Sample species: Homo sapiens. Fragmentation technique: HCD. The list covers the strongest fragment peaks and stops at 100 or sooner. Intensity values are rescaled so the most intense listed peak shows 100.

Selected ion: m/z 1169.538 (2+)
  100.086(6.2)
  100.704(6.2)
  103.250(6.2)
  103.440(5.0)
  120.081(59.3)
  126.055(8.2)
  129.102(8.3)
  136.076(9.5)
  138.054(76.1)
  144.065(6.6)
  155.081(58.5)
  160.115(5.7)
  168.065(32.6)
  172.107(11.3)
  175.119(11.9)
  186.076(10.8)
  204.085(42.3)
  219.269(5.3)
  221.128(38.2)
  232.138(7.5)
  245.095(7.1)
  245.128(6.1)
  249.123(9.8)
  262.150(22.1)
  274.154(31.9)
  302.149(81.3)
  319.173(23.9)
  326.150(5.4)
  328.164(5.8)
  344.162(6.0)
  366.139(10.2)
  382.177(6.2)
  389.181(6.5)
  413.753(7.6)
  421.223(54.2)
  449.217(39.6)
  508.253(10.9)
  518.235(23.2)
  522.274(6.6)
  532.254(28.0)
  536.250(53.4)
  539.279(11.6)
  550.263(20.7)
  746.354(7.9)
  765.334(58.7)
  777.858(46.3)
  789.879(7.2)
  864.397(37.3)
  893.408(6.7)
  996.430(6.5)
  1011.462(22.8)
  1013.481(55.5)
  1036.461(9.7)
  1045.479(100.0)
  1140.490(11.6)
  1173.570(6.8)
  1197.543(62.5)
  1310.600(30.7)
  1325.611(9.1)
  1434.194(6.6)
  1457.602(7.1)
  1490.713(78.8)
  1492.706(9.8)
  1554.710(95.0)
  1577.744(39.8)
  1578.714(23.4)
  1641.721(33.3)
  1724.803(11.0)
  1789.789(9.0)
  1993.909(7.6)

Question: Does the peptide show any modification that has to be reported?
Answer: Yes, this peptide has oxidation on M9.

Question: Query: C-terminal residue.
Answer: Glycine (G)

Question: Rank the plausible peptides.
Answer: TFPGFFSPM(ox)LGEFVSETESRG
Est. probability: 0.99
Next best: none

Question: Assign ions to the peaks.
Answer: 120.081 is immonium F, 155.081 is int. PG, 221.128 is a2, 232.138 is y2, 245.095 is int. PM(ox), 245.128 is int. FP, 249.123 is b2, 302.149 is y3-NH3, 319.173 is y3, 328.164 is b3-H2O, 382.177 is int. FFS, 449.217 is int. FPGF, 532.254 is b5-H2O, 536.250 is int. PGFFS, 550.263 is b5, 765.334 is y7, 777.858 is y14²⁺, 864.397 is y8, 1011.462 is y9, 1013.481 is y19-CH4SO²⁺, 1036.461 is y19-H2O²⁺, 1045.479 is y19²⁺, 1197.543 is y11, 1310.600 is y12, 1490.713 is y14-CH4SO, 1554.710 is y14, 1577.744 is y15-CH4SO, 1641.721 is y15, 1724.803 is y16-CH4SO, 1789.789 is b16

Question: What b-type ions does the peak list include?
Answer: b2, b5 and b16.

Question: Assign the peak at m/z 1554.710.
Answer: m/z 1554.710, ion y14, the last 14 residues (PMLGEFVSETESRG), charge 1+.